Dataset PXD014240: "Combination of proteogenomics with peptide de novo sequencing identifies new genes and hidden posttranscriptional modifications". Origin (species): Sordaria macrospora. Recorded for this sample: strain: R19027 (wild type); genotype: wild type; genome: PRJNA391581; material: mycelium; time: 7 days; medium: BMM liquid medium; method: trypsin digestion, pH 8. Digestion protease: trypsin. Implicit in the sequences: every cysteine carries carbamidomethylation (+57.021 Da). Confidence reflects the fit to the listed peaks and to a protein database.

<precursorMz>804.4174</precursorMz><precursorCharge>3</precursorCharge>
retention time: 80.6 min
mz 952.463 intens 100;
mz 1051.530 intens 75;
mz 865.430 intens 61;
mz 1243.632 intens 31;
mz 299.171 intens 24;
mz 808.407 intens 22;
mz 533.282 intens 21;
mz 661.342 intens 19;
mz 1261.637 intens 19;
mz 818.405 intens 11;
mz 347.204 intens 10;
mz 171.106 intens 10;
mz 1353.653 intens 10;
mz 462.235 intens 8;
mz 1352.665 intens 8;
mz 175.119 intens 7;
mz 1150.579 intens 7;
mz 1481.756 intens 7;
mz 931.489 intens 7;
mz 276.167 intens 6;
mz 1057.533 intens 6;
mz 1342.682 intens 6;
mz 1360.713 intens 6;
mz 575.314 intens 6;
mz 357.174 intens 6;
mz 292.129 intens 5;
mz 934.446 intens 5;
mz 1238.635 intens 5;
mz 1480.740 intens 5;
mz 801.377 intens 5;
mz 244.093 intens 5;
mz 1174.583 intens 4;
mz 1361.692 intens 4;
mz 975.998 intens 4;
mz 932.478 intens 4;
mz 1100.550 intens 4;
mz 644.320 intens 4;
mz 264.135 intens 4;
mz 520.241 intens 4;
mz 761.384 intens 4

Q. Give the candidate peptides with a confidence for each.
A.
#1 AVQYLNEIKDSVVSGFQWATR (confidence 0.99)

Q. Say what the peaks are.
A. 175.119 [y1], 276.167 [y2], 347.204 [y3], 533.282 [y4], 661.342 [y5], 808.407 [y6], 865.430 [y7], 952.463 [y8], 1051.530 [y9], 1352.665 [y12], 1480.740 [y13], 299.171 [b3], 462.235 [b4], 575.314 [b5], 818.405 [b7], 931.489 [b8], 1261.637 [b11], 1360.713 [b12], 644.320 [y5-NH3], 934.446 [y8-H2O], 801.377 [b7-NH3], 1243.632 [b11-H2O], 244.093 [int NE], 264.135 [int QY-CO], 292.129 [int QY], 357.174 [int LNE], 520.241 [int YLNE]